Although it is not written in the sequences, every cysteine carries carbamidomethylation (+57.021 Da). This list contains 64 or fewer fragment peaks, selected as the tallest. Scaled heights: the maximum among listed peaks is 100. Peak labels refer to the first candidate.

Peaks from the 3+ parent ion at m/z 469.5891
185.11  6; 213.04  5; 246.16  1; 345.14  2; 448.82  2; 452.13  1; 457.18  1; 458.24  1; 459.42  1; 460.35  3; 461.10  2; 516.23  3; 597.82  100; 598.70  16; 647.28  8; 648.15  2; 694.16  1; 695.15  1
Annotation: y10^2+ = 597.82; y11^2+ = 647.28; a2 = 185.11; b2 = 213.04; y9^2+ = 516.23
Top hit: LVYLNDKGEEVK - 99%
Modified residues: none; Error: +0.1 ppm; Explained intensity: 78%; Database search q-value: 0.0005; Protein's organism: Ceratopteris richardii; Order not shown by the fragments: L4-K12

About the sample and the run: The sample material stems from Ceratopteris richardii. Proteins were cut into peptides with trypsin. MS instrument: Orbitrap Fusion. Fragment m/z values are accurate only to about 0.5.